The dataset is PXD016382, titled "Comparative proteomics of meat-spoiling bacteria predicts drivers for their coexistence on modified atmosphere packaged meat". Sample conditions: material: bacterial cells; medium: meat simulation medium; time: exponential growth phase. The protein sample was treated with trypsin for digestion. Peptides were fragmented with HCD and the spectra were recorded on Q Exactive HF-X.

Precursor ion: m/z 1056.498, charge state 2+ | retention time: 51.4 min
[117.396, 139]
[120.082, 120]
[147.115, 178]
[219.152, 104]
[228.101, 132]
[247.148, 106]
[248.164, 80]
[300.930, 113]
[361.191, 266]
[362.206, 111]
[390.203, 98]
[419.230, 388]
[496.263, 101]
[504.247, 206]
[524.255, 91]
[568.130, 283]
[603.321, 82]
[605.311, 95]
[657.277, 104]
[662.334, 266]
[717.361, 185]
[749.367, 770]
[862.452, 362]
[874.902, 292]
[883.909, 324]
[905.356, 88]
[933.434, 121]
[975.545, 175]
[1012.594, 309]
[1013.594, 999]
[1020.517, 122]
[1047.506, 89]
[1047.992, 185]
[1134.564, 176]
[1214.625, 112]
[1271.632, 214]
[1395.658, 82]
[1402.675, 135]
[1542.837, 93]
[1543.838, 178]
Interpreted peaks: [(147.115, "y1 +K"), (390.203, "y3 +NE"), (504.247, "y4 +N"), (603.321, "y5 +V"), (717.361, "y6 +N"), (1020.517, "y9 +GFV"), (1134.564, "y10 +N"), (1271.632, "y11 +H"), (1402.675, "y12 +M"), (933.434, "y15²⁺ +NYW"), (247.148, "b2 +FV"), (361.191, "b3 +N"), (524.255, "b4 +Y"), (1395.658, "b11"), (219.152, "a2"), (496.263, "a4"), (1047.506, "precursor-H2O²⁺"), (1047.992, "precursor-NH3²⁺"), (120.082, "imm. F")]
Top hit: FVNYWMHNGFVNVNNEK
How sure: 0.90
Lower-ranked matches: n/a
Elemental formula: C97H134N26O26S
Bond coverage: 12 of 16
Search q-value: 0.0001